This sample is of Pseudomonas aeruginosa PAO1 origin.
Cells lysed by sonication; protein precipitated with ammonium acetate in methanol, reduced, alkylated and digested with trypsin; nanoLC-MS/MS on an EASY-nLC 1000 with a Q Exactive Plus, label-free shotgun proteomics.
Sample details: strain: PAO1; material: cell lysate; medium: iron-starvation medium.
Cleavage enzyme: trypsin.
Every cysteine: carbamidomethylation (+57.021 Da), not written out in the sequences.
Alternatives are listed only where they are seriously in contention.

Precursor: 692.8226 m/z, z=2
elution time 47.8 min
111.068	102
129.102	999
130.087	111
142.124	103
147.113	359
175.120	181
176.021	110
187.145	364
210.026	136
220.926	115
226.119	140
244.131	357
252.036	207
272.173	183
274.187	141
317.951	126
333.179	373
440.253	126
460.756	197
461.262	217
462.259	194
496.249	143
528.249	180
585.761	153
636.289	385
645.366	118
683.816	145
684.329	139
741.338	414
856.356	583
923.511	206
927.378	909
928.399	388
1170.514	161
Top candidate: LTDKADMNYGEK [firm]
Calculated mass: 1383.6340 Da | Matched intensity: 67% | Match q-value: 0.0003 | Protein's organism: Pseudomonas aeruginosa
Fragment annotation: 129.102 y1-H2O | 130.087 y1-NH3 | 147.113 y1 | 187.145 a2 | 244.131 int. DK | 333.179 y3 | 440.253 b4-H2O | 496.249 y4 | 528.249 y9^2 | 585.761 y10^2 | 636.289 y11^2 | 683.816 prec-H2O^2 | 684.329 prec-NH3^2 | 741.338 y6 | 856.356 y7 | 927.378 y8 | 1170.514 y10